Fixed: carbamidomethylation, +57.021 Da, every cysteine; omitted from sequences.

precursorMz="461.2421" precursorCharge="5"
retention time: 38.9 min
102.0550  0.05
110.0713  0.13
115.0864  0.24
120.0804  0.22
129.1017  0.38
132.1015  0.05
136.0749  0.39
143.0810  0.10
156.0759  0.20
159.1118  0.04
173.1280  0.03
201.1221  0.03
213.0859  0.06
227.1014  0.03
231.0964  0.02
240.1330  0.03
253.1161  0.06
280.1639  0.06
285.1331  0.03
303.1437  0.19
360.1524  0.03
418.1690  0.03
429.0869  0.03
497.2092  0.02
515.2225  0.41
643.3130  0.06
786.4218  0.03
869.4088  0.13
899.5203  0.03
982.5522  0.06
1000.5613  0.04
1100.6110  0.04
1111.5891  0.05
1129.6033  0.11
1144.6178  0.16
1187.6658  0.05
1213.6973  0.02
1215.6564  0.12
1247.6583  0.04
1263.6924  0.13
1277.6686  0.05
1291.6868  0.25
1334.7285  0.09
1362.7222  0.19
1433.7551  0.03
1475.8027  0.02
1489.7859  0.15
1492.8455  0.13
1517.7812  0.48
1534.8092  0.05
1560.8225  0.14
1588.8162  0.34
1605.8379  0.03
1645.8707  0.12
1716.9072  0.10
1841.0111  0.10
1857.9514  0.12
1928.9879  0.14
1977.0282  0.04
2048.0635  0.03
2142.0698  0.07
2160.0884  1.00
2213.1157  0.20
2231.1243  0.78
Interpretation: AASVIIRRTGCTFPEKPDFH
Reliability: 90%
Other possibilities: nothing close
Mods: only the fixed ones; Bonds covered: 8 of 19; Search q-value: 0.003; Protein match: Adenosine kinase (Adk, P55264); Organism: Mus musculus; Observed mass: 2301.174 Da
Assignments: 102.0550 (imm(E)), 110.0713 (imm(H)), 115.0864 (a2), 120.0804 (imm(F)), 143.0810 (b2), 156.0759 (y1), 213.0859 (internal-PD), 227.1014 (internal-PE), 285.1331 (y2-H2O), 303.1437 (y2), 360.1524 (internal-PDF), 418.1690 (y3), 497.2092 (y4-H2O), 515.2225 (y4), 643.3130 (y5), 869.4088 (y7), 1433.7551 (b13), 2142.0698 (y18-H2O), 2160.0884 (y18), 2213.1157 (y19-H2O), 2231.1243 (y19)

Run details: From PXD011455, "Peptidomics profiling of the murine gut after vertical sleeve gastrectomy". The sample was prepared from Mus musculus. Conditions of this sample: extract: 80% acetonitrile supernatant, HLB solid phase extraction, reduced and alkylated peptides. Protease treatment was omitted before the peptides were measured. Instrument: Q Exactive.